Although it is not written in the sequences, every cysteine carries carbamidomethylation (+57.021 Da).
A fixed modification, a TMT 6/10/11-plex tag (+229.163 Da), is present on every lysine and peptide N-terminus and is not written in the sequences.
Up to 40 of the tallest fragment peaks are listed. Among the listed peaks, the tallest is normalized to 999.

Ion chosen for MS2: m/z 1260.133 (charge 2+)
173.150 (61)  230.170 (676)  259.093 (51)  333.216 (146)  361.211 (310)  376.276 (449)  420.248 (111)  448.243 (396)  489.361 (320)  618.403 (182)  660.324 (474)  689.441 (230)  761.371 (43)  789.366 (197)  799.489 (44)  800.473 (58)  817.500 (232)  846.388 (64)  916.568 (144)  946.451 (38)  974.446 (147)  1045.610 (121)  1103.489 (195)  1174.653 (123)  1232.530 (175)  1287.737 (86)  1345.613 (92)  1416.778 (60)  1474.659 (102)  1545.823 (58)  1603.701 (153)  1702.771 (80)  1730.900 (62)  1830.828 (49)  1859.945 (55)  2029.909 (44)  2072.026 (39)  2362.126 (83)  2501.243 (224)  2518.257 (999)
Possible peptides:
  MSPDEGQEELEEVQAELK [99%]
Share of listed intensity explained: 80% | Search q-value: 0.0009 | From protein: Putative divalent cation/proton antiporter TMEM165 (TMEM165, Q9HC07) | Location: 181-198 | Precursor neutral mass: 2518.251 Da | Order taken from the database: P3-D4
Assignments: 230.170 = tag ion | 660.324 = b4 | 376.276 = y1 | 448.243 = b2 | 489.361 = y2 | 361.211 = b1 | 817.500 = y5 | 689.441 = y4 | 789.366 = b5 | 1103.489 = b8 | 618.403 = y3 | 1232.530 = b9 | 1603.701 = b12 | 974.446 = b7 | 333.216 = a1 | 916.568 = y6 | 1174.653 = y8 | 1045.610 = y7 | 420.248 = a2 | 1474.659 = b11 | 1345.613 = b10 | 1287.737 = y9 | 1702.771 = b13 | 846.388 = b6 | 1730.900 = y13 | 1416.778 = y10 | 1545.823 = y11 | 800.473 = y5-NH3 | 1859.945 = y14 | 259.093 = EE internal | 1830.828 = b14 | 799.489 = y5-H2O | 761.371 = a5 | 2072.026 = y16 | 946.451 = a7

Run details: Sampled organism(s): Homo sapiens. Protease for the digest: trypsin. Acquisition instrument: Q Exactive HF-X. Fragment m/z values are singly charged equivalents where a charge could be assigned, and as recorded otherwise.